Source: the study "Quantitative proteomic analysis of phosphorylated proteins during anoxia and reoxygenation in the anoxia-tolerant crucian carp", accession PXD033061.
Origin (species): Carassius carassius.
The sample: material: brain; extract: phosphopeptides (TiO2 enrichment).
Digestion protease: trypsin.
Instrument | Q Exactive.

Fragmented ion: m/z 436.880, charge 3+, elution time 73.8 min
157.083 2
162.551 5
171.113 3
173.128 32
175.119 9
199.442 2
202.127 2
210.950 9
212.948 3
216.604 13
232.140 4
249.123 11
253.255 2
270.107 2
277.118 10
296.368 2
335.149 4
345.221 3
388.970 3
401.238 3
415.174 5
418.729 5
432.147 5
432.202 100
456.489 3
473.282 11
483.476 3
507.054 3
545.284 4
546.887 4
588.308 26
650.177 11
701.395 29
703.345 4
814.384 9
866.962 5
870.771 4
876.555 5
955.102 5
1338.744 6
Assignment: SIFEEGTLPC(+57.02)R, probability 0.99
Elemental formula: C56H89N15O19S
Calculated mass: 1307.6180 Da
Matched intensity: 53%
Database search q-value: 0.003
From protein: Microtubule-associated protein 1B-like isoform X1 (LOC113066880, A0A6P6ME03)
Location: 3059-3069
Measured neutral mass: 1307.618 Da
Annotated peaks:
y1+: 175.119
y2+: 335.149
y3+: 432.202
y3++: 216.604
y4+: 545.284
y3-NH3+: 415.174
y7-H2O+: 814.384
a2+: 173.128
int(FE-CO): 249.123
int(FE): 277.118